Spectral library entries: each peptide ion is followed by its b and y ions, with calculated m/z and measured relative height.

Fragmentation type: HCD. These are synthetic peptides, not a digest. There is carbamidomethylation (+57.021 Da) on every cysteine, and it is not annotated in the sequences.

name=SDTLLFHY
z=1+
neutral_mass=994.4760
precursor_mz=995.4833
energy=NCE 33
| mass/charge | int | Ion |
| :-: | :-: | :-: |
| 304.114 | 270 | b3 |
| 319.140 | 1000 | y2 |
| 417.198 | 270 | b4 |
| 466.208 | 360 | y3 |
| 530.282 | 230 | b5 |
| 579.293 | 110 | y4 |
| 677.350 | 100 | b6 |
| 793.424 | 100 | y6 |

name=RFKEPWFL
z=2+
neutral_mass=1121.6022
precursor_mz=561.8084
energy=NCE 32
| mass/charge | int | Ion |
| :-: | :-: | :-: |
| 132.102 | 110 | y1 |
| 279.170 | 680 | y2 |
| 281.161 | 20 | b4^2 |
| 304.177 | 50 | b2 |
| 329.687 | 280 | b5^2 |
| 422.727 | 860 | b6^2 |
| 432.272 | 260 | b3 |
| 465.250 | 50 | y3 |
| 496.261 | 1000 | b7^2 |
| 561.314 | 850 | b4 |
| 562.302 | 890 | y4 |
| 658.367 | 190 | b5 |
| 691.345 | 30 | y5 |
| 844.446 | 850 | b6 |
| 991.515 | 110 | b7 |

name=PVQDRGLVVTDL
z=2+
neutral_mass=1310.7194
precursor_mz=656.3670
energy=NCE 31
| mass/charge | int | Ion |
| :-: | :-: | :-: |
| 132.102 | 180 | y1 |
| 197.128 | 330 | b2 |
| 247.129 | 660 | y2 |
| 325.187 | 90 | b3 |
| 348.177 | 450 | y3 |
| 383.714 | 340 | b7^2 |
| 433.248 | 1000 | b8^2 |
| 440.214 | 30 | b4 |
| 447.245 | 140 | y4 |
| 482.782 | 510 | b9^2 |
| 533.306 | 210 | b10^2 |
| 546.313 | 30 | y5 |
| 590.820 | 620 | b11^2 |
| 596.315 | 50 | b5 |
| 653.337 | 40 | b6 |
| 766.421 | 390 | b7 |
| 865.489 | 970 | b8 |
| 872.520 | 40 | y8 |
| 964.557 | 930 | b9 |
| 987.547 | 90 | y9 |
| 1065.605 | 220 | b10 |
| 1115.605 | 240 | y10 |
| 1180.632 | 150 | b11 |
| 1214.674 | 90 | y11 |

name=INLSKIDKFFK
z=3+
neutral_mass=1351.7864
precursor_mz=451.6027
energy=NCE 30
| mass/charge | int | Ion |
| :-: | :-: | :-: |
| 147.113 | 230 | y1 |
| 294.181 | 180 | y2 |
| 441.250 | 130 | y3 |
| 506.795 | 100 | y8^2 |
| 556.345 | 30 | b5 |
| 563.337 | 70 | y9^2 |
| 569.345 | 180 | y4 |
| 620.358 | 1000 | y10^2 |
| 684.372 | 200 | y5 |
| 797.456 | 350 | y6 |
| 1012.583 | 20 | y8 |

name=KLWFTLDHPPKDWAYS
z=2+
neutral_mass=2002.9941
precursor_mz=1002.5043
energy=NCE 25
| mass/charge | int | Ion |
| :-: | :-: | :-: |
| 242.186 | 40 | b2 |
| 269.113 | 50 | y2 |
| 428.266 | 90 | b3 |
| 526.230 | 40 | y4 |
| 575.334 | 60 | b4 |
| 676.382 | 30 | b5 |
| 682.380 | 30 | b11^2 |
| 739.893 | 90 | b12^2 |
| 789.466 | 40 | b6 |
| 832.933 | 170 | b13^2 |
| 866.404 | 50 | y7 |
| 868.451 | 700 | b14^2 |
| 881.915 | 210 | y14^2 |
| 904.493 | 270 | b7 |
| 938.457 | 100 | y15^2 |
| 949.983 | 1000 | b15^2 |
| 963.457 | 470 | y8 |
| 1041.552 | 360 | b8 |
| 1100.516 | 210 | y9 |
| 1138.604 | 30 | b9 |
| 1215.543 | 50 | y10 |
| 1328.627 | 30 | y11 |
| 1363.752 | 20 | b11 |
| 1429.675 | 30 | y12 |
| 1478.779 | 20 | b12 |

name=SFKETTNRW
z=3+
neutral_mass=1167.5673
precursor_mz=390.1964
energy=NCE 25
| mass/charge | int | Ion |
| :-: | :-: | :-: |
| 205.097 | 100 | y1 |
| 235.108 | 130 | b2 |
| 297.150 | 50 | b5^2 |
| 361.198 | 120 | y2 |
| 467.741 | 650 | y7^2 |
| 475.241 | 1000 | y3 |
| 492.245 | 100 | b4 |
| 541.275 | 320 | y8^2 |
| 576.289 | 410 | y4 |
| 593.293 | 100 | b5 |
| 677.337 | 270 | y5 |
| 806.379 | 350 | y6 |

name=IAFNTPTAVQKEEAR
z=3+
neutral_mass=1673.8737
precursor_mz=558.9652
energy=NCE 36
| mass/charge | int | Ion |
| :-: | :-: | :-: |
| 175.119 | 210 | y1 |
| 185.128 | 530 | b2 |
| 188.103 | 140 | y3^2 |
| 246.156 | 210 | y2 |
| 332.197 | 30 | b3 |
| 375.199 | 150 | y3 |
| 380.701 | 30 | y6^2 |
| 430.235 | 50 | y7^2 |
| 465.754 | 160 | y8^2 |
| 504.241 | 260 | y4 |
| 516.278 | 190 | y9^2 |
| 564.804 | 1000 | y10^2 |
| 615.328 | 270 | y11^2 |
| 632.336 | 390 | y5 |
| 672.349 | 70 | y12^2 |
| 745.884 | 50 | y13^2 |
| 760.395 | 490 | y6 |
| 859.463 | 370 | y7 |
| 930.500 | 330 | y8 |
| 1031.548 | 340 | y9 |
| 1128.601 | 890 | y10 |
| 1229.648 | 80 | y11 |
| 1343.691 | 30 | y12 |

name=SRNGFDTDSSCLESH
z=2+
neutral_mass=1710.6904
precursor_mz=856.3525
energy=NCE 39
| mass/charge | int | Ion |
| :-: | :-: | :-: |
| 156.077 | 1000 | y1 |
| 243.109 | 430 | y2 |
| 244.140 | 60 | b2 |
| 358.183 | 40 | b3 |
| 372.151 | 50 | y3 |
| 389.678 | 20 | b7^2 |
| 415.205 | 20 | b4 |
| 447.191 | 30 | b8^2 |
| 485.235 | 30 | y4 |
| 490.707 | 20 | b9^2 |
| 562.273 | 40 | b5 |
| 677.300 | 470 | b6 |
| 778.348 | 40 | b7 |
| 819.330 | 20 | y7 |
| 893.375 | 340 | b8 |
| 980.407 | 20 | b9 |
| 1067.439 | 70 | b10 |
| 1227.469 | 110 | b11 |
| 1469.596 | 60 | b13 |

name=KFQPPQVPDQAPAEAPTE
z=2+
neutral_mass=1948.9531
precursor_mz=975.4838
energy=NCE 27
| mass/charge | int | Ion |
| :-: | :-: | :-: |
| 249.108 | 120 | y2 |
| 276.171 | 20 | b2 |
| 346.161 | 1000 | y3 |
| 404.229 | 180 | b3 |
| 417.198 | 230 | y4 |
| 546.241 | 20 | y5 |
| 618.822 | 40 | b11^2 |
| 667.349 | 20 | b12^2 |
| 702.867 | 20 | b13^2 |
| 714.330 | 270 | y7 |
| 726.393 | 50 | b6 |
| 767.388 | 70 | b14^2 |
| 785.368 | 50 | y8 |
| 802.907 | 140 | b15^2 |
| 825.462 | 360 | b7 |
| 851.433 | 30 | b16^2 |
| 901.957 | 20 | b17^2 |
| 1037.542 | 40 | b9 |
| 1125.506 | 130 | y11 |
| 1165.600 | 40 | b10 |
| 1224.574 | 10 | y12 |
| 1236.637 | 210 | b11 |
| 1404.727 | 20 | b13 |
| 1533.770 | 30 | b14 |
| 1546.738 | 10 | y15 |
| 1604.807 | 50 | b15 |

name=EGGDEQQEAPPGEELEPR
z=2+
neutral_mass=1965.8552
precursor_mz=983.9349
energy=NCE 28
| mass/charge | int | Ion |
| :-: | :-: | :-: |
| 272.172 | 140 | y2 |
| 359.120 | 20 | b4 |
| 401.214 | 30 | y3 |
| 488.162 | 20 | b5 |
| 512.259 | 30 | y9^2 |
| 514.298 | 20 | y4 |
| 616.221 | 40 | b6 |
| 643.341 | 40 | y5 |
| 744.279 | 40 | b7 |
| 829.405 | 30 | y7 |
| 873.322 | 60 | b8 |
| 926.458 | 70 | y8 |
| 944.359 | 210 | b9 |
| 1023.511 | 1000 | y9 |
| 1041.412 | 20 | b10 |
| 1094.548 | 180 | y10 |
| 1223.590 | 90 | y11 |
| 1351.649 | 50 | y12 |

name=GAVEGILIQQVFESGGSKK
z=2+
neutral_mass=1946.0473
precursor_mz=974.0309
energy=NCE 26
| mass/charge | int | Ion |
| :-: | :-: | :-: |
| 147.113 | 32 | y1 |
| 228.134 | 129 | b3 |
| 357.177 | 65 | b4 |
| 414.198 | 194 | b5 |
| 419.261 | 32 | y4 |
| 476.283 | 97 | y5 |
| 527.282 | 452 | b6 |
| 563.315 | 226 | y6 |
| 640.366 | 548 | b7 |
| 692.357 | 161 | y7 |
| 710.893 | 161 | y13^2 |
| 753.451 | 323 | b8 |
| 767.435 | 97 | y14^2 |
| 795.946 | 452 | y15^2 |
| 839.426 | 387 | y8 |
| 860.467 | 387 | y16^2 |
| 881.509 | 97 | b9 |
| 910.002 | 226 | y17^2 |
| 938.494 | 290 | y9 |
| 1009.568 | 65 | b10 |
| 1066.553 | 419 | y10 |
| 1108.636 | 129 | b11 |
| 1194.611 | 1000 | y11 |
| 1307.695 | 839 | y12 |
| 1384.747 | 65 | b13 |
| 1420.779 | 968 | y13 |
| 1533.864 | 65 | y14 |
| 1590.885 | 258 | y15 |
| 1719.928 | 97 | y16 |